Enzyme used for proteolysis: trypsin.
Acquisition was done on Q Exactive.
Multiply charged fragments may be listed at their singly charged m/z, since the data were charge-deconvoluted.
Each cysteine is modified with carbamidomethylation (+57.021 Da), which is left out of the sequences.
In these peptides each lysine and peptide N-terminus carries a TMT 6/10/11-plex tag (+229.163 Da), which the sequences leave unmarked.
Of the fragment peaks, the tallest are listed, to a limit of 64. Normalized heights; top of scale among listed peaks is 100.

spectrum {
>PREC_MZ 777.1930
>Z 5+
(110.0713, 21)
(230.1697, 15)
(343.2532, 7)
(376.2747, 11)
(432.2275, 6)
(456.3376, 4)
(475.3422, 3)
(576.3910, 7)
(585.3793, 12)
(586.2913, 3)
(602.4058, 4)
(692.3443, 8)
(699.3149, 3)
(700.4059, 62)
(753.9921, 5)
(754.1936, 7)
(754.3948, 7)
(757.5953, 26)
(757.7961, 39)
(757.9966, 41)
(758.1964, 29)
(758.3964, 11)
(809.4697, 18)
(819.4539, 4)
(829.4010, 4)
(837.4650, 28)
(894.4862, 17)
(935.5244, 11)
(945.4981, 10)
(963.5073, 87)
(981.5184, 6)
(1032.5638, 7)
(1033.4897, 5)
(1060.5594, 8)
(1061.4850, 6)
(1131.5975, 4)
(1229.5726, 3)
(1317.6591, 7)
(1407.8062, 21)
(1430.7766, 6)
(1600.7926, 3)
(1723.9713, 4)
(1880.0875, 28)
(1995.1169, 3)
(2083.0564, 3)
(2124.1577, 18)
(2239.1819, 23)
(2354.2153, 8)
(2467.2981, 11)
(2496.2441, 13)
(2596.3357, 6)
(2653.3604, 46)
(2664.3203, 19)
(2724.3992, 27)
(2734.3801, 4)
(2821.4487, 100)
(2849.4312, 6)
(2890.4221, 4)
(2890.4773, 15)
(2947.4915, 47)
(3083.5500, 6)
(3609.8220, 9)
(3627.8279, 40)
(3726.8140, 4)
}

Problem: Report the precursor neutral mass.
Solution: With 1.00728 as the proton mass, (m/z − 1.00728) × 5 = 3880.929 Da.

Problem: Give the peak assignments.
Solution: y1 376.2747 | y2 475.3422 | y3 576.3910 | y6 935.5244 | y8 1407.8062 | y10 1880.0875 | y11 1995.1169 | y12 2124.1577 | y13 2239.1819 | y14 2354.2153 | y15 2467.2981 | y16 2596.3357 | y17 2653.3604 | y18 2724.3992 | y19 2821.4487 | b1 343.2532 | b2 456.3376 | b3 585.3793 | b4 700.4059 | b5 837.4650 | b6 894.4862 | b7 1061.4850 | b9 1229.5726 | y20-H3PO4 2890.4773 | y21-H3PO4 2947.4915 | b5-H2O 819.4539 | b7-H3PO4 963.5073 | b8-H3PO4 1060.5594 | b9-H3PO4 1131.5975 | b11-H3PO4 1317.6591 | b11-H2O++ 699.3149 | b20-H3PO4 2849.4312 | a5 809.4697 | a7 1033.4897 | parent-H3PO4^5 757.5953 | immonium H 110.0713 | tag ion 230.1697 | parent-H3PO4^5 13C 757.7961 | parent-H3PO4^5 13C2 757.9966 | parent-H3PO4^5 13C3 758.1964

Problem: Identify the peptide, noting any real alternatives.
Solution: ILEDHGS[+79.9663]PAGEIDDEDKDKDETETVK
P(correct): 0.99

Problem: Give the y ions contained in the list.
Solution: y1, y2, y3, y6, y8, y10, y11, y12, y13, y14, y15, y16, y17, y18 and y19.

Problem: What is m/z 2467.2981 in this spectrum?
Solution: m/z 2467.2981 is labelled y15, which refers to the last 15 residues (IDDEDKDKDETETVK), charge 1+.

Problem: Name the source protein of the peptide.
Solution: Pericentriolar material 1 protein (PCM1, Q15154), residues 1724 to 1749.